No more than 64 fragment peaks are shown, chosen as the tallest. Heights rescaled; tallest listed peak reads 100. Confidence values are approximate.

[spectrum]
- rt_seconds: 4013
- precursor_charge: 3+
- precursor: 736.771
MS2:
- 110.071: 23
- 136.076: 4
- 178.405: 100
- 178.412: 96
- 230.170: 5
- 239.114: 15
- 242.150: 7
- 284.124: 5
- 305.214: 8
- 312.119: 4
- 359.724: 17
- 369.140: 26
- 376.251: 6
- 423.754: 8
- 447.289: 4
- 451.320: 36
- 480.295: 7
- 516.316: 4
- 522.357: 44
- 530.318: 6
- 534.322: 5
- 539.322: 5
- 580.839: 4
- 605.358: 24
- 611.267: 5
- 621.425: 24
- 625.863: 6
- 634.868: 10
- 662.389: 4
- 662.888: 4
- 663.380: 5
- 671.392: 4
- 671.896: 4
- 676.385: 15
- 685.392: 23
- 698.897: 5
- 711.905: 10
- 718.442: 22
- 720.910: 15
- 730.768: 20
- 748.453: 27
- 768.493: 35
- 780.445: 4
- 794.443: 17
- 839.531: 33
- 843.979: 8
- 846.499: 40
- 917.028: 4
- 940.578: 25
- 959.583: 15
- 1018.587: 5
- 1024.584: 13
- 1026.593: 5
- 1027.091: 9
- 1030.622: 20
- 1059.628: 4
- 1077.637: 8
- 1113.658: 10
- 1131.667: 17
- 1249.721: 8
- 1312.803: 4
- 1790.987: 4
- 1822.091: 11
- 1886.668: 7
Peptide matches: {"[TMTpro]-AASALQIATHTAFVAK[TMTpro]": "very high, 99%"}
Calculated monoisotopic mass: 2207.2923 Da | Share of listed intensity explained: 59% | Bond coverage: 15 of 15 | Organism: Homo sapiens | Observed mass: 2207.291 Da | Peptide ends: one end was not made by the enzyme | Residues whose order the peaks leave open: none
Fragment annotation: 522.357 = y2, 846.499 = b6, 451.320 = y1, 768.493 = y4, 839.531 = y5, 940.578 = y6, 605.358 = b4, 621.425 = y3, 685.392 = b11^2+, 110.071 = imm. H, 718.442 = b5, 1030.622 = b8, 730.768 = parent-H2O^3+, 1131.667 = b9, 794.443 = b13^2+, 959.583 = b7, 676.385 = b11-H2O^2+, 720.910 = b12^2+, 239.114 = internal TH, 711.905 = b12-H2O^2+, 634.868 = b10^2+, 1113.658 = b9-H2O, 843.979 = b14^2+, 1249.721 = y9, 305.214 = intact tag, 1077.637 = y7, 242.150 = internal LQ, 376.251 = b1, 625.863 = b10-H2O^2+, 530.318 = y7-H2O^2+, 534.322 = b3, 539.322 = y7^2+, 917.028 = y15^2+, 447.289 = b2, 580.839 = y8-H2O^2+, 1059.628 = y7-H2O

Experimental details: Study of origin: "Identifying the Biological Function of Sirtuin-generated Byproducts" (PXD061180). Biological source: Homo sapiens. The peptides come from proteins digested with trypsin. The fragmentation method was HCD, and the measurements were made on Orbitrap Fusion Lumos.